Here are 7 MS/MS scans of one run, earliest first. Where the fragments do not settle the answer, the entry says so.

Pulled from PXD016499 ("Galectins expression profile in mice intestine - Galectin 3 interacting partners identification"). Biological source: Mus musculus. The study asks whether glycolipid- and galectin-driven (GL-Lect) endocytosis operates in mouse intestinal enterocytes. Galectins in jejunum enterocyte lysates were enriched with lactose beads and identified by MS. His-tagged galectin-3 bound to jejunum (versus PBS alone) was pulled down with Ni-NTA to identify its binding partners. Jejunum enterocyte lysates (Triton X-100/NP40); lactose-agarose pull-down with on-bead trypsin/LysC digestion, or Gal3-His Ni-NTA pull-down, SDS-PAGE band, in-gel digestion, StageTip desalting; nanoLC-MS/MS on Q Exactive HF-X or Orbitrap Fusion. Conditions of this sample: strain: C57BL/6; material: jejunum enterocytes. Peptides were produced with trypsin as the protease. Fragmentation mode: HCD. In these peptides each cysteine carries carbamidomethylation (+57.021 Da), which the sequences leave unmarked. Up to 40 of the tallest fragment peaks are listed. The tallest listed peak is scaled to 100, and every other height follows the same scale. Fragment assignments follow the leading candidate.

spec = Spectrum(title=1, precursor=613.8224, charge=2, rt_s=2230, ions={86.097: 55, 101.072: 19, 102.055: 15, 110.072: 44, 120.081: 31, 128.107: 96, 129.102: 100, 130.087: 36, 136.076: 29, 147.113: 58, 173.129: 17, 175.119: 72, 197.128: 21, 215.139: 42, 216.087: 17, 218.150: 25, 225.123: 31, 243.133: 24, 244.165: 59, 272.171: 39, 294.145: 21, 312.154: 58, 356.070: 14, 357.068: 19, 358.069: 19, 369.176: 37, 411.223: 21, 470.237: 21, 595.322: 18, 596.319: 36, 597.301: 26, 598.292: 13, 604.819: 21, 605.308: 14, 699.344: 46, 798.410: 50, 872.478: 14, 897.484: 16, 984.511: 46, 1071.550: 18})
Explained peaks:
m/z 147.113: y1 +K
m/z 218.150: y2 +A
m/z 470.237: y4 +HD
m/z 598.292: y5 +Q
m/z 699.344: y6 +T
m/z 798.410: y7 +V
m/z 897.484: y8 +V
m/z 984.511: y9 +S
m/z 1071.550: y10 +S
m/z 243.133: b2 +(ac)-LS
m/z 129.102: y1-H2O
m/z 130.087: y1-NH3
m/z 225.123: b2-H2O
m/z 312.154: b3-H2O
m/z 411.223: b4-H2O
m/z 128.107: a1
m/z 215.139: a2
m/z 604.819: p-H2O²⁺
m/z 605.308: p-NH3²⁺
m/z 86.097: immonium L/I
m/z 101.072: immonium Q
m/z 110.072: immonium H
First choice: (ac)-LSSVVTQHDAK
Reliability: 0.85
From protein: Tyrosine--tRNA ligase, cytoplasmic (Yars1, Q91WQ3) | Precursor neutral mass: 1225.630 Da

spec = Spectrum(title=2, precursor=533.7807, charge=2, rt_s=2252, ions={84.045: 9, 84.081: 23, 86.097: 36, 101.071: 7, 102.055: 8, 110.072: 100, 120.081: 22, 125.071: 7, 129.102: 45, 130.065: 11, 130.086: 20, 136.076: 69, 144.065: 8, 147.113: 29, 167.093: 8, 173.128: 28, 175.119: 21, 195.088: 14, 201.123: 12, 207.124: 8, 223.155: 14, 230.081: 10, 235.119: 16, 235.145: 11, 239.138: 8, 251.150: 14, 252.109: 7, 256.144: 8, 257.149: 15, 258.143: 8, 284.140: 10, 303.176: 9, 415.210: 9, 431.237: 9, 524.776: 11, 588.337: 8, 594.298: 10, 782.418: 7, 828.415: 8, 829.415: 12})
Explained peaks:
m/z 147.113: y1 +K
m/z 588.337: y6
m/z 782.418: y8 +GH
m/z 129.102: y1-H2O
m/z 130.086: y1-NH3
m/z 258.143: y2-H2O
m/z 144.065: a1
m/z 257.149: a2
m/z 524.776: p-H2O²⁺
m/z 252.109: int(GHG)
m/z 84.045: immonium E-H2O
m/z 84.081: immonium K-NH3
m/z 86.097: immonium L/I
m/z 102.055: immonium E
m/z 110.072: immonium H
First choice: (ac)-ELGHGALAEK
Reliability: 0.30
Precursor neutral mass: 1065.547 Da

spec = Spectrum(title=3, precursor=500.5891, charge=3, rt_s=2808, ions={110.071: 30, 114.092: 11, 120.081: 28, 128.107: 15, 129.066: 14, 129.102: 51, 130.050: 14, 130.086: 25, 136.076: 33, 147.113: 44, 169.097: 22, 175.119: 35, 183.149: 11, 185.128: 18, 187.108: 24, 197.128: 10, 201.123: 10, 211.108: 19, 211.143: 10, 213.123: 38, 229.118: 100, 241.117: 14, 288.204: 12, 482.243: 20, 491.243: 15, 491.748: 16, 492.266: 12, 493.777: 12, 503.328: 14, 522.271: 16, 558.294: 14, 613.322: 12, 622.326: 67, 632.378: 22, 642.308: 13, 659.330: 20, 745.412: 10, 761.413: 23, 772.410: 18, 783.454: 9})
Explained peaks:
m/z 147.113: y1 +K
m/z 522.271: y4 +SCK
m/z 659.330: y5 +H
m/z 772.410: y6 +L
m/z 493.777: y8²⁺ +TL
m/z 558.294: y9²⁺ +E
m/z 622.326: y11²⁺ +GA
m/z 129.102: y1-H2O
m/z 130.086: y1-NH3
m/z 642.308: y5-NH3
m/z 613.322: y11-H2O²⁺
m/z 130.050: a1
m/z 229.118: a2
m/z 129.066: int(GA)
m/z 110.071: immonium H
First choice: (ac)-DVGAETLLHSCKK
Reliability: 0.80
Precursor neutral mass: 1498.745 Da

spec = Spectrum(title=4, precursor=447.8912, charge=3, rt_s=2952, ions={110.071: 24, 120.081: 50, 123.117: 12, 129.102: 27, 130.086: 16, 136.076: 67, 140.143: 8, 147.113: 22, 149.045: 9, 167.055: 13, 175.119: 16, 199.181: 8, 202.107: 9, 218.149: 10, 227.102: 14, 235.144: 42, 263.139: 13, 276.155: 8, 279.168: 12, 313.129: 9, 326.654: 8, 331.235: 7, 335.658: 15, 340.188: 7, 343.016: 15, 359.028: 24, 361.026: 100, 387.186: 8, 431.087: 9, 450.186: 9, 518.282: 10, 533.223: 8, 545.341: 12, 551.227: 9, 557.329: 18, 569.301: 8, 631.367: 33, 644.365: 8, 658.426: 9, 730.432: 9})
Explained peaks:
m/z 147.113: y1 +K
m/z 218.149: y2 +A
m/z 331.235: y3 +I
m/z 557.329: y5 +PE
m/z 279.168: y5²⁺
m/z 644.365: y6 +S
m/z 313.129: b2 +(fo)-FH
m/z 450.186: b3 +H
m/z 551.227: b4 +T
m/z 129.102: y1-H2O
m/z 130.086: y1-NH3
m/z 533.223: b4-H2O
m/z 340.188: int(PEI)
m/z 110.071: immonium H
m/z 120.081: immonium F
First choice: (fo)-FHHTFSPEIAK
Reliability: 0.80
Precursor neutral mass: 1340.652 Da

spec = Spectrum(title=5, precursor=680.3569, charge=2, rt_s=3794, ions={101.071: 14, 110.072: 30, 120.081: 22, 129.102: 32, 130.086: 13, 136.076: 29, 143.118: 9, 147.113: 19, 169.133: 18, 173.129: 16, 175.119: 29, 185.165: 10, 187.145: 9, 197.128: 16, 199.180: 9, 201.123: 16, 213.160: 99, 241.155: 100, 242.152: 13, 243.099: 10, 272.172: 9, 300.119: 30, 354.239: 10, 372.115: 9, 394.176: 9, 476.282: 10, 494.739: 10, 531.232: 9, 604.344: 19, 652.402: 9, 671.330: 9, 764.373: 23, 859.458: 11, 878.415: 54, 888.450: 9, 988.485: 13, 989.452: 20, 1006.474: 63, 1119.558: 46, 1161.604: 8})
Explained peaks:
m/z 175.119: y1 +R
m/z 476.282: y4 +STI
m/z 604.344: y6 +GA
m/z 764.373: y7 +C
m/z 878.415: y8 +N
m/z 1006.474: y9 +Q
m/z 1119.558: y10 +I
m/z 241.155: b2 +(+26)-TL
m/z 354.239: b3 +I
m/z 989.452: y9-NH3
m/z 494.739: y9-H2O²⁺
m/z 213.160: a2
m/z 242.152: int(IQ)
m/z 101.071: immonium Q
First choice: (+26)-TLIQNCGASTIR
Reliability: 0.70
Precursor neutral mass: 1358.699 Da

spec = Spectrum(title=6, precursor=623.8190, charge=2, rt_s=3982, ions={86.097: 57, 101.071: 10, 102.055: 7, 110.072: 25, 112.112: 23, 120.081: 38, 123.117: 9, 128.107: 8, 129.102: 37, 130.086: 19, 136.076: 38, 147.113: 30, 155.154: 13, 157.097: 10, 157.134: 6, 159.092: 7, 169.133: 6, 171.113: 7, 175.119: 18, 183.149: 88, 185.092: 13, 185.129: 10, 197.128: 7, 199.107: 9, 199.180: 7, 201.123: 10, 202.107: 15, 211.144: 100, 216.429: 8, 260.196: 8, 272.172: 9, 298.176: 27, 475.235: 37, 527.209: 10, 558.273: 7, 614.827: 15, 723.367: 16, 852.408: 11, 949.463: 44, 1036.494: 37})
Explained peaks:
m/z 147.113: y1 +K
m/z 260.196: y2 +L
m/z 723.367: y6
m/z 852.408: y7 +E
m/z 949.463: y8 +P
m/z 475.235: y8²⁺
m/z 1036.494: y9 +S
m/z 211.144: b2 +(+26)-IA
m/z 298.176: b3 +S
m/z 129.102: y1-H2O
m/z 130.086: y1-NH3
m/z 112.112: a1
m/z 183.149: a2
m/z 157.097: int(SP-CO)
m/z 185.092: int(SP)
m/z 527.209: int(PEGQD)
m/z 86.097: immonium L/I
m/z 101.071: immonium Q
m/z 102.055: immonium E
m/z 136.076: immonium Y
First choice: (+26)-IASPEGQDYLK
Reliability: 0.85
From protein: RNA-splicing ligase RtcB homolog (Rtcb, Q99LF4) | Precursor neutral mass: 1245.623 Da

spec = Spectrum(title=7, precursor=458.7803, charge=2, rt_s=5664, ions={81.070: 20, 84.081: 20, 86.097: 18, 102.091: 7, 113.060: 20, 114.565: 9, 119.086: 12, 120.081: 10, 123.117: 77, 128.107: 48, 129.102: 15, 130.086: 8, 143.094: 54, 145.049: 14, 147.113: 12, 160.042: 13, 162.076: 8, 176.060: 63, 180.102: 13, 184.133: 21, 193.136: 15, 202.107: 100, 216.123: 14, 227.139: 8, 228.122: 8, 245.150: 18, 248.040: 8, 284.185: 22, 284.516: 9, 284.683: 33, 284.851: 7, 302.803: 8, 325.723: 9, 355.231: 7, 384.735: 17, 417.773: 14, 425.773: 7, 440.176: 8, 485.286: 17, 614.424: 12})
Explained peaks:
m/z 147.113: y1 +K
m/z 614.424: y5
m/z 129.102: y1-H2O
m/z 130.086: y1-NH3
m/z 128.107: a1
m/z 84.081: immonium K-NH3
m/z 86.097: immonium L/I
First choice: (ac)-LM(ox)LLQIK
Reliability: 0.30
Precursor neutral mass: 915.546 Da